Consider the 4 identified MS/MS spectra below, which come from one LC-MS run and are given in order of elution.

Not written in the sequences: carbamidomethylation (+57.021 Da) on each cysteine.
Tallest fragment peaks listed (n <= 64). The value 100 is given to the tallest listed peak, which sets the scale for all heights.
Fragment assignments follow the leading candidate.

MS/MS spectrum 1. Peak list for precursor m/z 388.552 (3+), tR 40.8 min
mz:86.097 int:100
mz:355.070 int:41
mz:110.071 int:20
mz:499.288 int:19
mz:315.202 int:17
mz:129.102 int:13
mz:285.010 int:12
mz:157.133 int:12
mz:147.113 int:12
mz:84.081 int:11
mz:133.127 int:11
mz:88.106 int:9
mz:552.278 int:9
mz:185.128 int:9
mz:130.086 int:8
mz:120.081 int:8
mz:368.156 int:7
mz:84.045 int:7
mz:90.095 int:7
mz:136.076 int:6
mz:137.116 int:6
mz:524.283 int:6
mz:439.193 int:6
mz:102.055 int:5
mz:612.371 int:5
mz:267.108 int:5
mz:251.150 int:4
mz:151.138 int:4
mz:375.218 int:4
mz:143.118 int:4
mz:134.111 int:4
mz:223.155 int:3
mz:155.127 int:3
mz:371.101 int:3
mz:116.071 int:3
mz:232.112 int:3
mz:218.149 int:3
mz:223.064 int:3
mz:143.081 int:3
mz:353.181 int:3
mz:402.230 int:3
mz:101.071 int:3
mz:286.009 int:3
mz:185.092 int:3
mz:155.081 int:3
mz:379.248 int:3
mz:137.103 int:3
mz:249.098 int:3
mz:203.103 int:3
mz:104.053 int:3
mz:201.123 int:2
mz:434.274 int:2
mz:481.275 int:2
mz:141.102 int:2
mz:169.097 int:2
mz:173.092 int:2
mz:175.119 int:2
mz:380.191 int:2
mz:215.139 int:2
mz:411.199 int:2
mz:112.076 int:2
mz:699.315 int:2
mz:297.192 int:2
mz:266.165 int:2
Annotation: 147.11: y1, 218.15: y2, 315.20: y3, 402.23: y4, 499.29: y5, 612.37: y6, 375.22: y7++, 185.13: b2, 552.28: b5, 129.10: y1-H2O, 130.09: y1-NH3, 201.12: y2-NH3, 297.19: y3-H2O, 481.28: y5-H2O, 157.13: a2, 524.28: a5, 141.10: int(PA-CO), 155.08: int(AT-H2O), 169.10: int(PA), 173.09: int(AT), 185.09: int(PS), 223.16: int(HI-CO), 249.10: int(EH-H2O), 251.15: int(HI), 267.11: int(EH), 353.18: int(PSPA), 368.16: int(TEH), 380.19: int(EHI), 439.19: int(ATEH), 84.05: immonium E-H2O, 84.08: immonium K-NH3, 86.10: immonium L/I, 102.06: immonium E, 110.07: immonium H
Possible peptides:
#1 IATEHIPSPAK (0.99)
Mods: none
Monoisotopic mass: 1162.6346 Da

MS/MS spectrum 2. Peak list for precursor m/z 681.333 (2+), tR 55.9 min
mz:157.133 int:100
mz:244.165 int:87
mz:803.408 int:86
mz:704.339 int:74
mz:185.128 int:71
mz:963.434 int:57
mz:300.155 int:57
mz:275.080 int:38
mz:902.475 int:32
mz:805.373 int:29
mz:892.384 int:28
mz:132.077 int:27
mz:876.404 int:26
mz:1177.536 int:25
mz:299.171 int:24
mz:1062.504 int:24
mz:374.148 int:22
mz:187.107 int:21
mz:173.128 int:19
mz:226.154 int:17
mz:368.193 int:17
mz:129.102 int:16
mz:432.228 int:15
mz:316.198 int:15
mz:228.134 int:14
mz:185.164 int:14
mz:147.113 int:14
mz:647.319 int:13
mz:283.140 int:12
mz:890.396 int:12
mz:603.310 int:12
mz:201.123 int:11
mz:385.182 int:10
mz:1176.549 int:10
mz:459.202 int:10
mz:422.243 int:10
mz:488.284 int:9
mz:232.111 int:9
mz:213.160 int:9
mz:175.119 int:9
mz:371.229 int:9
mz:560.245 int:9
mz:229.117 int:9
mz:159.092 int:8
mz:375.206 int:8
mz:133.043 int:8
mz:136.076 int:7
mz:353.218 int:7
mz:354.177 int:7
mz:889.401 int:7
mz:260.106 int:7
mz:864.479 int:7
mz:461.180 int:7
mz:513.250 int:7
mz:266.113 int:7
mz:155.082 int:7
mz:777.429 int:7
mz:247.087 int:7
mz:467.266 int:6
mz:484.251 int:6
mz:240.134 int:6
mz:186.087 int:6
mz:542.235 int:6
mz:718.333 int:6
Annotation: 147.11: y1, 244.17: y2, 375.21: y3, 432.23: y4, 647.32: y6, 704.34: y7, 803.41: y8, 902.48: y9, 1062.50: y10, 1177.54: y11, 185.13: b2, 300.16: b3, 129.10: y1-H2O, 226.15: y2-H2O, 157.13: a2, 186.09: int(QG), 201.12: int(LN(+0.98)-CO), 229.12: int(LN(+0.98)), 232.11: int(CV-CO), 260.11: int(CV), 133.04: immonium C(cam)
Possible peptides:
#1 ALN(+0.98)CVVGSQGMPK (0.90)
#2 ALNCVVGSQGMPK isolated at M+1 (0.05)
Deamidation and a 13C precursor both add about 1 Da.
Mods: deamidation on N3
Monoisotopic mass: 1360.6479 Da

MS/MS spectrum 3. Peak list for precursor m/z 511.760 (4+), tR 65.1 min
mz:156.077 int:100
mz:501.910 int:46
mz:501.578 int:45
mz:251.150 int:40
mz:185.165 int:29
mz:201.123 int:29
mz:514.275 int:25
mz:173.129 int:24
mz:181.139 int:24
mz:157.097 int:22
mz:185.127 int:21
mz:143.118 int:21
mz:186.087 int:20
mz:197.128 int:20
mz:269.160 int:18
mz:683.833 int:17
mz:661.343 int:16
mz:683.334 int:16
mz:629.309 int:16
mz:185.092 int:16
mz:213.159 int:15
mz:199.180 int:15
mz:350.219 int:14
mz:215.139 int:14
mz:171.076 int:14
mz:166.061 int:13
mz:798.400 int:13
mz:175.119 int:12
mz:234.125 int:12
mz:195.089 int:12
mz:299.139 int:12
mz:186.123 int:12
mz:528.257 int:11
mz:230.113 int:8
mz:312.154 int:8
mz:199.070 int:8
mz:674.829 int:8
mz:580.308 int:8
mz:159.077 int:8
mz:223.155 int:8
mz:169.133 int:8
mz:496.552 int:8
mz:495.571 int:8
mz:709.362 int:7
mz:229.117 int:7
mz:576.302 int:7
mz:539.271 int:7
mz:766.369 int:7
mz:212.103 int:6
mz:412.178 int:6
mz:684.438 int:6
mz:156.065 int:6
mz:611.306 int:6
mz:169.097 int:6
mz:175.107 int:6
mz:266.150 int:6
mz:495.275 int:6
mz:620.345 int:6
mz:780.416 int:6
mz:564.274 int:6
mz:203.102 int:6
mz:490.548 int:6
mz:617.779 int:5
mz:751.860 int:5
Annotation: 156.08: y1, 269.16: y2, 528.26: y4, 629.31: y5, 766.37: y6, 299.14: y7+++, 683.33: y12++, 751.86: y13++, 501.58: y13+++, 539.27: y14+++, 251.15: y2-H2O, 350.22: y3-H2O, 611.31: y5-H2O, 674.83: y12-NH3++, 199.07: b2-H2O, 312.15: b3-H2O, 212.10: int(GAT-H2O), 230.11: int(GAT), 501.91: y13+++ iso1, 683.83: y12++ iso1
Possible peptides:
#1 ESIVLHGATLQEHTCVLH (0.90)
Mods: only the fixed ones
Monoisotopic mass: 2043.0208 Da

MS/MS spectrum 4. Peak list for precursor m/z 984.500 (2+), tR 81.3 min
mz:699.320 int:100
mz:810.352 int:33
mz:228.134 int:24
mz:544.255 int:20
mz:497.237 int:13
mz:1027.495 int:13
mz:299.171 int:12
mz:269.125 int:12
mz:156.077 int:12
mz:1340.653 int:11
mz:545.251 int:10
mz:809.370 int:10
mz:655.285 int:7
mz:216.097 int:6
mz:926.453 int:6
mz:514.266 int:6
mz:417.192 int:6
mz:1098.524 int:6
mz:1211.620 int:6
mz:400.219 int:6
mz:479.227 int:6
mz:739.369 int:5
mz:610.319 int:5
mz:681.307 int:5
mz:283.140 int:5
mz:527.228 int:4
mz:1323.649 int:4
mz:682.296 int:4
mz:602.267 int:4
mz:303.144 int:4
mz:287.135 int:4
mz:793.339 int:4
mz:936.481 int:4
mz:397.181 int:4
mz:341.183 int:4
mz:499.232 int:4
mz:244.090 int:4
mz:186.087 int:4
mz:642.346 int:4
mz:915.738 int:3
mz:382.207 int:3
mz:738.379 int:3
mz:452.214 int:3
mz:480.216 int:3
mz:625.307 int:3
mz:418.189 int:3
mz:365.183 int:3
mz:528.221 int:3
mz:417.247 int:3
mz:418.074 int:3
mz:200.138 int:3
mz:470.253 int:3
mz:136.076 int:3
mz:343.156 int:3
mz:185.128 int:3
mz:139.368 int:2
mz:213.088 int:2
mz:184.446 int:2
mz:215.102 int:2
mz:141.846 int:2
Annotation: 156.08: y1, 303.14: y2, 417.19: y3, 545.25: y4, 602.27: y5, 699.32: y6, 926.45: y8, 1027.50: y9, 1098.52: y10, 1211.62: y11, 1340.65: y12, 228.13: b2, 299.17: b3, 400.22: b4, 514.27: b5, 528.22: y4-NH3, 682.30: y6-NH3, 810.35: y7-NH3, 1323.65: y12-NH3, 382.21: b4-H2O, 497.24: b5-NH3, 610.32: b6-NH3, 738.38: b7-H2O, 739.37: b7-NH3, 200.14: a2, 185.13: int(LA), 186.09: int(NA), 216.10: int(TN), 269.13: int(NAT-H2O), 283.14: int(QPG), 287.14: int(NAT), 397.18: int(PGQN), 544.26: int(PGQNF)
Possible peptides:
#1 LNATNIELATVQPGQNFH isolated at M+1 (0.85)
#2 LNATN(+0.98)IELATVQPGQNFH (0.05)
Deamidation and a 13C precursor both add about 1 Da.
Mods: none
Monoisotopic mass: 1965.9908 Da

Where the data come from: Material from Homo sapiens was analysed. The sample: material: cultured cells; fraction: HILIC fraction 10. Spectra were acquired by HCD fragmentation.